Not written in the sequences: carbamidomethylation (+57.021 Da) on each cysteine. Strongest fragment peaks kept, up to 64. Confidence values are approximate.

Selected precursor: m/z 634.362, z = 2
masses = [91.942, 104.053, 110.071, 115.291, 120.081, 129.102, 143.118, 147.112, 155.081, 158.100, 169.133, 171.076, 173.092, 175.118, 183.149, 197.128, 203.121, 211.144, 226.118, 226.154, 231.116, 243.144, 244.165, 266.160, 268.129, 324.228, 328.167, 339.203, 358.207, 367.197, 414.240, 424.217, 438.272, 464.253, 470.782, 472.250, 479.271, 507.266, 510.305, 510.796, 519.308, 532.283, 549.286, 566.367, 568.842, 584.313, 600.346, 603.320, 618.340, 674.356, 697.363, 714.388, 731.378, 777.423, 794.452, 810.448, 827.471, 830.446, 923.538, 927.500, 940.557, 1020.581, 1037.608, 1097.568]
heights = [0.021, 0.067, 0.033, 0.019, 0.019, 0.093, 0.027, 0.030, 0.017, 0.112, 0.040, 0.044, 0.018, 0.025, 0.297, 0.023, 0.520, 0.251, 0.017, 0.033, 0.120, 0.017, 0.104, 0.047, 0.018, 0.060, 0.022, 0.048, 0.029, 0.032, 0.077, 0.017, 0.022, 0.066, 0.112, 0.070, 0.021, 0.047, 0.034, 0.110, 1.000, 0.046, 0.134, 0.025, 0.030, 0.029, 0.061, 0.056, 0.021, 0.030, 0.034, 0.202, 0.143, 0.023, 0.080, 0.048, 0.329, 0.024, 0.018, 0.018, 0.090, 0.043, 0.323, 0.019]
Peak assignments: 519.308 y9++; 203.121 a2; 827.471 y7; 1037.608 y9; 183.149 PL-CO internal; 211.144 PL internal; 714.388 y6; 231.116 b2; 470.782 y8++; 510.796 y9-NH3++; 244.165 y2; 129.102 y1-H2O; 940.557 y8; 414.240 y7++; 472.250 y4; 104.053 imm M; 600.346 y5; 324.228 PLL internal; 810.448 y7-NH3; 1020.581 y9-NH3; 169.133 VP-CO internal; 697.363 y6-NH3; 226.154 y2-H2O; 147.112 y1; 568.842 y10++; 358.207 y3; 566.367 PLLNK internal; 197.128 VP internal; 438.272 PLLN internal; 328.167 b3; 243.144 NK internal
Sequences that fit: {"MVPLLNKNNPK": 0.99}
Modified residues: none
Chemical formula: C56H98N16O15S
Calculated monoisotopic mass: 1266.7118 Da
Intensity explained: 76%
Bonds covered: 10 of 10
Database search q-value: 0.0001
Protein's organism: Homo sapiens
Observed mass: 1266.709 Da

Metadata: Derived from Homo sapiens. Experimental condition: material: healthy skin; clinical group: healthy volunteer. Protein cleavage by trypsin. Instrument and fragmentation method: Q Exactive, HCD.